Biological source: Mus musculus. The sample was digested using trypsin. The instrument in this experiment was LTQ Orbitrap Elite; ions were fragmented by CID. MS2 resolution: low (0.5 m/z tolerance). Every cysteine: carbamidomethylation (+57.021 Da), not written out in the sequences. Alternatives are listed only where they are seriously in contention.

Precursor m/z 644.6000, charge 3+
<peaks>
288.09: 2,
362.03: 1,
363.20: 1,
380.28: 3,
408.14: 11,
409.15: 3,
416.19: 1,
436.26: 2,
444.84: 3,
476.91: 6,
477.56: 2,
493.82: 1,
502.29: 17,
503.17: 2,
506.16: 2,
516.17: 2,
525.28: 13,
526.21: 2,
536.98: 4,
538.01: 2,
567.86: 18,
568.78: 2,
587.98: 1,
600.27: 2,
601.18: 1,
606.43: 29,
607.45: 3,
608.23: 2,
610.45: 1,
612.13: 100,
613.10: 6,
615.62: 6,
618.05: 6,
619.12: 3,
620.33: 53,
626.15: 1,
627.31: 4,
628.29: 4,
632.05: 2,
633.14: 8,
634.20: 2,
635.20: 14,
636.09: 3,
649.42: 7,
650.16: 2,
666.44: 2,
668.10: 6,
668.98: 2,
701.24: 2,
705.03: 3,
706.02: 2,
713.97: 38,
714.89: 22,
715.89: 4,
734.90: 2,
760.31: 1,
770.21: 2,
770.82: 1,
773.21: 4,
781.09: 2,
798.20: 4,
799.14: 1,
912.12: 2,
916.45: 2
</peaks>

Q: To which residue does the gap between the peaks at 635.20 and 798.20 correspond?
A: The interval measures 163.00 and matches tyrosine (Y), residue mass 163.06.

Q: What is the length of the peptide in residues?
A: Number of residues: 15.

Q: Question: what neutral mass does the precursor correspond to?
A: That works out to 1930.778 Da: (m/z − 1.00728) × 3.

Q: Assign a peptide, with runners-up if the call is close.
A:
1) [Gln->pyro-Glu]-QNS[Phospho]LEYMDQNDDRLK	99%

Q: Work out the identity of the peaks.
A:
- b4-H3PO4, 408.14
- b4-H3PO4 iso1, 409.15
- y7++, 444.84
- y8++, 502.29
- y9++, 567.86
- precursor-H3PO4+++, 612.13
- b5, 635.20
- b5 iso1, 636.09
- y10++, 649.42
- b11++, 701.24
- y11++, 713.97
- b6, 798.20
- b6 iso1, 799.14

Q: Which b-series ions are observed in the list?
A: b5, b6 and b11.

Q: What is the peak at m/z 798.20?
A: The signal at m/z 798.20 is annotated b6: the first 6 residues (QNSLEY), charge 1+.